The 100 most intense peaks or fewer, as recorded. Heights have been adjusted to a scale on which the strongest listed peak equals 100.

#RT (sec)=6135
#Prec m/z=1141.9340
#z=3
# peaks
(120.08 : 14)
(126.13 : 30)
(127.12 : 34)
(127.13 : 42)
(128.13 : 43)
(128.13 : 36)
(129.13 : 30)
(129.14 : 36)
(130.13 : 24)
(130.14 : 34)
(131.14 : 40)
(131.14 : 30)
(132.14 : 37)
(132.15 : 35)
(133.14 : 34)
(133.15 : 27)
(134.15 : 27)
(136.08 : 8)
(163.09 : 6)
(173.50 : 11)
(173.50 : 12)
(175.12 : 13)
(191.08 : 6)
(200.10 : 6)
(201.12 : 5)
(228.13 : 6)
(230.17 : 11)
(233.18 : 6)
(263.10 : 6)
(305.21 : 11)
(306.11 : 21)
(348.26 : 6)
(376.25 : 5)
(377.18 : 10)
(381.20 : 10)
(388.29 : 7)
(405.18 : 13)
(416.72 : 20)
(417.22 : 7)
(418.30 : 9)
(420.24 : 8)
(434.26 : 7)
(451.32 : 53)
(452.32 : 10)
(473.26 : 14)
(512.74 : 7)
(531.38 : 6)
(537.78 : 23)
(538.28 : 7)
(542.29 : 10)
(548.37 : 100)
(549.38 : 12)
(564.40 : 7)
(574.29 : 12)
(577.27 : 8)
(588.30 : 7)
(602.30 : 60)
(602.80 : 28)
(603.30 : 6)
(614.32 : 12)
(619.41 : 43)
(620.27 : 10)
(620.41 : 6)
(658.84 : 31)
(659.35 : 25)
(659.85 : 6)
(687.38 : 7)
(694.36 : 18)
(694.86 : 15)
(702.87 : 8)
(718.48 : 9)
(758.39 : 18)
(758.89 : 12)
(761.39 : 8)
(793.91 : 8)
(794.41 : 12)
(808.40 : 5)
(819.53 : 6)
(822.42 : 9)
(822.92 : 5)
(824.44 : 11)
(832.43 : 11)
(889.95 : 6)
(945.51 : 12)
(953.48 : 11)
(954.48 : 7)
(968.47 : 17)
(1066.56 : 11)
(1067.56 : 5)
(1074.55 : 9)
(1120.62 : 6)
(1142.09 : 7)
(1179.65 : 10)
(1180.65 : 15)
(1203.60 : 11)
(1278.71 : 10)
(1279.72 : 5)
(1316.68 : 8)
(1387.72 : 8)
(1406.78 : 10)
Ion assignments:
ion	m/z
y1 +K[+304.2071]	451.32
y2 +P	548.37
y3 +A	619.41
y4 +V	718.48
y5 +T	819.53
y7 +DW	1120.62
b1 +[+304.2071]-D	420.24
b3 +GH	614.32
b4 +F	761.39
b4 2+	381.20
b5 +A	832.43
b5 2+	416.72
b6 +L	945.51
b6 2+	473.26
b7 +E	1074.55
b7 2+	537.78
b8 +E	1203.60
b8 2+	602.30
b9 +L	1316.68
b9 2+	658.84
b10 +A	1387.72
b10 2+	694.36
b11 2+ +Q	758.39
b12 2+ +A	793.91
b13 2+ +G	822.42
b15 2+ +YE	968.47
int(AQ)	200.10
int(TV)	201.12
immonium F	120.08
immonium Y	136.08
whole tag	305.21
reporter	126.13
reporter	127.12
reporter	127.13
reporter	128.13
reporter	128.13
reporter	129.13
reporter	129.14
reporter	130.13
reporter	130.14
reporter	131.14
reporter	131.14
reporter	132.14
reporter	132.15
reporter	133.14
reporter	133.15
reporter	134.15
b5 2+ isotope	417.22
y1 isotope	452.32
b7 2+ isotope	538.28
y2 isotope	549.38
b8 2+ isotope	602.80
b8 2+ 2nd isotope	603.30
y3 isotope	620.41
b9 2+ isotope	659.35
b9 2+ 2nd isotope	659.85
b10 2+ isotope	694.86
b11 2+ isotope	758.89
b12 2+ isotope	794.41
b13 2+ isotope	822.92
Candidates:
* [+304.2071]-DGHFALEELAQAGYEVVGLDWTVAPK[+304.2071] (confident)
Modified residues: a TMTpro tag on the N-terminus and a TMTpro tag on K26
Chemical formula: C145[13C]14H241N33[15N]4O46
Calculated monoisotopic mass: 3422.8008 Da
Error: -6.0 ppm
Explained intensity: 78%
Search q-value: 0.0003
Protein's organism: Rattus norvegicus
Order not fixed by the main ion series: G2-H3, Y14-E15, V16-L19, D20-W21

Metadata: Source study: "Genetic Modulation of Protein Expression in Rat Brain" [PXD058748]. The analysed material came from Rattus norvegicus. Sample details: material: whole brain. enzyme=trypsin. Instrument = Orbitrap Fusion; fragmentation = HCD.